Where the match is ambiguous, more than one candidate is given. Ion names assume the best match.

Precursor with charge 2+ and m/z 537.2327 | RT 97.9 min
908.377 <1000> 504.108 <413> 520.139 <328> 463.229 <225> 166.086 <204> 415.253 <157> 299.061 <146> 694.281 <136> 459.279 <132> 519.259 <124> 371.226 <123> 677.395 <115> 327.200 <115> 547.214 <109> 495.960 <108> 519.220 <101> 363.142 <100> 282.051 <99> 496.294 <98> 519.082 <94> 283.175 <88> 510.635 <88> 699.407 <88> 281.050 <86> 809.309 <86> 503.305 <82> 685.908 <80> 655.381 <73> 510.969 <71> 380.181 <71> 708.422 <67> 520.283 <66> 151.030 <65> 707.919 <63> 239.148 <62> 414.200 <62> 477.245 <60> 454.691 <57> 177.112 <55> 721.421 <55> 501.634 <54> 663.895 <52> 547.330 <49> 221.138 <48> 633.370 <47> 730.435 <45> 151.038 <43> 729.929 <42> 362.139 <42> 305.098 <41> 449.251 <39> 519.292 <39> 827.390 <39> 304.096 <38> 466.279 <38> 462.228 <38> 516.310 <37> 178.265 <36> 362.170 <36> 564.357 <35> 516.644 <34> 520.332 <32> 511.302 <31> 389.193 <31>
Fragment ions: 166.086 = y1 +F, 380.181 = y3 +DV, 547.214 = b5, 694.281 = b6 +F, 809.309 = b7 +D, 908.377 = b8 +V, 362.170 = y3-H2O, 519.220 = a5
Putative peptide: [Gln->pyro-Glu]-QYSNAFDVF
Match probability: 0.99
Alternative assignments: none
Calculated monoisotopic mass: 1072.4502 Da
Precursor mass error: +0.6 ppm
Bond coverage: 4 of 8
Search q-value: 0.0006
From protein: Protein Tob1 (TOB1, P50616)
Protein's organism: Homo sapiens
Precursor neutral mass: 1072.451 Da

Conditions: The sample comes from Homo sapiens. The sample: extract: HLA ligand immunoaffinity purification; method: Orbitrap Fusion Lumos DDA. The peptides went into the measurement without being digested by a protease. Fragmented using CID.